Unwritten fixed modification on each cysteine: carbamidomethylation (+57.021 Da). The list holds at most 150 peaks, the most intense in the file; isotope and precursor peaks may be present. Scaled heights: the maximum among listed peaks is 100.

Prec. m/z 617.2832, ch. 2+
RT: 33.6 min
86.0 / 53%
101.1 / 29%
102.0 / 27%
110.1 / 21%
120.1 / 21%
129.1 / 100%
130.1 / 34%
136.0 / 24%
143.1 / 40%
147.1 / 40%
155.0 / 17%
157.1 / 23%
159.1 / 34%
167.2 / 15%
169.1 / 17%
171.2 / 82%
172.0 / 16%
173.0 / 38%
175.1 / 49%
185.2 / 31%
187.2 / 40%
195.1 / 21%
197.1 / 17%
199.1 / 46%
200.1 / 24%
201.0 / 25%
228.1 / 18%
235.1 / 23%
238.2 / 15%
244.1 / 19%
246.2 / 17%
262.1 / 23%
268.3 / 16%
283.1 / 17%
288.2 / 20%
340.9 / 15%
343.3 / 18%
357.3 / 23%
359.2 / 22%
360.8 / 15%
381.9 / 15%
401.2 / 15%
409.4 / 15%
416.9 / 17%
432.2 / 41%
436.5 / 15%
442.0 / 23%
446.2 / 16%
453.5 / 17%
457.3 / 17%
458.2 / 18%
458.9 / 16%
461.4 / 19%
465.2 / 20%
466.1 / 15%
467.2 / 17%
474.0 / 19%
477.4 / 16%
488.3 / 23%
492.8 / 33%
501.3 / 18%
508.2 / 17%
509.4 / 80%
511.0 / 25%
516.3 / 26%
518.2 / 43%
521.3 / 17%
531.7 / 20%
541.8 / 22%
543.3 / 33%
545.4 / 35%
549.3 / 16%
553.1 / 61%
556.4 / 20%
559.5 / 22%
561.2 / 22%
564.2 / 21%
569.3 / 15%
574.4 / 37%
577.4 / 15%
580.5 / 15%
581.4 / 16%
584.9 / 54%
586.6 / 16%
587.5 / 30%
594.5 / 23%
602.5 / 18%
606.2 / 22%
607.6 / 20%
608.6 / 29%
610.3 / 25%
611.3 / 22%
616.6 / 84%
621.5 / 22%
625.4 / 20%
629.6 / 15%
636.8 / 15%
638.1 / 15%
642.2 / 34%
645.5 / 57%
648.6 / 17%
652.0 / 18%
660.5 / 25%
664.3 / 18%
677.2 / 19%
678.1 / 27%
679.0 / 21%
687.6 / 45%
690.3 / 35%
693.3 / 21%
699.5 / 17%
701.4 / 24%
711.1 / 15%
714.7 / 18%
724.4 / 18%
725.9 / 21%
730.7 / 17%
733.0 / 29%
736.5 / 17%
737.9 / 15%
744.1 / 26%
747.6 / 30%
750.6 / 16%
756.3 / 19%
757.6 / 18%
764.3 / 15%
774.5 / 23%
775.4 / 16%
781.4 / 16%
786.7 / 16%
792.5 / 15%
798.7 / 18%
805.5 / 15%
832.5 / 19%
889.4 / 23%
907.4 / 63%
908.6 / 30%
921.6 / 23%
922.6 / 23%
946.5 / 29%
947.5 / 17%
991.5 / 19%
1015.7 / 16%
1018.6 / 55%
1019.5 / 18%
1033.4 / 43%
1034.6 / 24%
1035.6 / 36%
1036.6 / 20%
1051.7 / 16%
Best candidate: AESGDEEDLLR
Conf.: 90%
Mods: none; Precursor mass error: -0.2 ppm; Share of listed intensity explained: 12%; Backbone bonds with an ion: 7 of 10; Protein: Pep3/Vps18/deep orange family protein (TGME49_289730, S8F3B1); Position in protein: 856-866; Measured neutral mass: 1232.552 Da; Order not fixed by the main ion series: A1-E2, S3-G4
Interpreted peaks:
y1 175.1
y3 401.2
y4 516.3
y5 645.5
y6 774.5
y7 889.4
y9 1033.4
b2 201.0
y1-18 157.1
a2 173.0
y2 or b3 288.2
y8 or b9 946.5
immonium L/I 86.0
y9 iso1 1034.6

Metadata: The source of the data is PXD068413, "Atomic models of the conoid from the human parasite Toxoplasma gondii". Species of origin: Toxoplasma gondii. For digestion, trypsin was used. Spectra were acquired on Orbitrap Eclipse. Fragment m/z values are accurate only to about 0.5.